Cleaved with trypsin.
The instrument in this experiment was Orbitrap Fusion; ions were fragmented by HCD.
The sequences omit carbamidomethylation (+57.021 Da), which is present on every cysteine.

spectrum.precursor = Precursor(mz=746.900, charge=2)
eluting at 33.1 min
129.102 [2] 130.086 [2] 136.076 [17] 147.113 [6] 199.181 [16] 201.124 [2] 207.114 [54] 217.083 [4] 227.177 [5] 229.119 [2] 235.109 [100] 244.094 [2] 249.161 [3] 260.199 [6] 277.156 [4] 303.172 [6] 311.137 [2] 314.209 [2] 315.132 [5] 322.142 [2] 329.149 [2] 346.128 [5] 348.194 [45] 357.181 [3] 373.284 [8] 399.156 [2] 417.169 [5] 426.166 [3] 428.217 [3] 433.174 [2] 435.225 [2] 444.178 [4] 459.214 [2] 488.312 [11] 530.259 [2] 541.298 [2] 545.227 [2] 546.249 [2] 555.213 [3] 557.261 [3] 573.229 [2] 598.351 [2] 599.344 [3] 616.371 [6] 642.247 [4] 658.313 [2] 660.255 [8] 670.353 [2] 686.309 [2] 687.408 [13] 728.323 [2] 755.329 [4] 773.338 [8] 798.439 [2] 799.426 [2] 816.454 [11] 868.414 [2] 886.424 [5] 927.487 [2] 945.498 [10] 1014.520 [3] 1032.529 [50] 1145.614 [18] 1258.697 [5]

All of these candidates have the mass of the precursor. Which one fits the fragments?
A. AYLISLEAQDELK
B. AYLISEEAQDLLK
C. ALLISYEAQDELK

B: AYLISEEAQDLLK. The matched b and y ions number 8 for A, 13 for B and 2 for C.

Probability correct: 99%
Marked peaks:
y1 147.113
y2 260.199
y3 373.284
y4 488.312
y5 616.371
y6 687.408
y7 816.454
y8 945.498
y9 1032.529
y10 1145.614
y11 1258.697
b2 235.109
b3 348.194
y1-H2O 129.102
y1-NH3 130.086
y5-NH3 599.344
y7-H2O 798.439
y7-NH3 799.426
y8-H2O 927.487
y9-H2O 1014.520
a2 207.114
int(LI-CO) 199.181
int(IS) 201.124
int(SE) 217.083
int(LI) 227.177
int(DL) 229.119
int(QD) 244.094
int(YL-CO) 249.161
int(YL) 277.156
int(EAQ-H2O) 311.137
int(LIS) 314.209
int(AQD) 315.132
int(EAQ) 329.149
int(SEE) 346.128
int(QDL) 357.181
int(AQDL) 428.217
int(EAQD) 444.178
int(ISEE) 459.214
imm(Y) 136.076